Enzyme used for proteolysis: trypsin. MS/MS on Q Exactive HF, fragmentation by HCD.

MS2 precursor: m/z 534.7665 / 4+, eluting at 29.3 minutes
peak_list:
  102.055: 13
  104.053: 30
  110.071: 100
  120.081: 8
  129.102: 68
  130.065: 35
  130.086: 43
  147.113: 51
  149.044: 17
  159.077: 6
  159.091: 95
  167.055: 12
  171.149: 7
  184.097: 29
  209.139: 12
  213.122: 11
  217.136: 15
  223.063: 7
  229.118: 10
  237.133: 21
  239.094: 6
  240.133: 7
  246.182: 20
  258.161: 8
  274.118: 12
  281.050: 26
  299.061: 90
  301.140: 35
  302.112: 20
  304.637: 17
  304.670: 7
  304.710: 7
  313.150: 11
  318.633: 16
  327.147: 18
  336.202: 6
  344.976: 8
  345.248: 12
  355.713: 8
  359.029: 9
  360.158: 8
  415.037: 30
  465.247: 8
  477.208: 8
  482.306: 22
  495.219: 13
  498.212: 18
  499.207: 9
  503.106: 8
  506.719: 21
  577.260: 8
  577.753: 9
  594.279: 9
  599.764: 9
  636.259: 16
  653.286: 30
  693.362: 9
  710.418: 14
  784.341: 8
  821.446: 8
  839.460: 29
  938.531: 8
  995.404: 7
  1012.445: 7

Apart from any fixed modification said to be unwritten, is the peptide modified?
Yes, the peptide has succinylation on K12.

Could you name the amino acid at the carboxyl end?
The residue is lysine (K).

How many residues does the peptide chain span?
A total of 16 residues.

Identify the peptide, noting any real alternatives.
KEEEHMIDWVEK(+100.02)HVVK (99%)

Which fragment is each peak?
147.113 is y1 | 246.182 is y2 | 345.248 is y3 | 482.306 is y4 | 710.418 is y5 | 355.713 is y5++ | 839.460 is y6 | 938.531 is y7 | 653.286 is b5 | 327.147 is b5++ | 1012.445 is b8 | 506.719 is b8++ | 599.764 is b9++ | 129.102 is y1-H2O | 130.086 is y1-NH3 | 821.446 is y6-H2O | 240.133 is b2-H2O | 498.212 is b4-H2O | 499.207 is b4-NH3 | 636.259 is b5-NH3 | 318.633 is b5-NH3++ | 995.404 is b8-NH3 | 209.139 is internal-HV-CO | 229.118 is internal-ID | 237.133 is internal-HV | 274.118 is internal-DW-CO | 302.112 is internal-DW | 336.202 is internal-HVV | 360.158 is internal-MID | 465.247 is internal-K(+100.02)HV | 477.208 is internal-EK(+100.02)H-H2O | 495.219 is internal-EK(+100.02)H | 102.055 is E immonium | 104.053 is M immonium | 110.071 is H immonium | 159.091 is W immonium

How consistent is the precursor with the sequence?
We calculate m/z 534.7662, so the error is +0.5 ppm.

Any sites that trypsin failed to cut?
Yes: after K1 (1 in all).

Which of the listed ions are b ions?
b5, b8 and b9.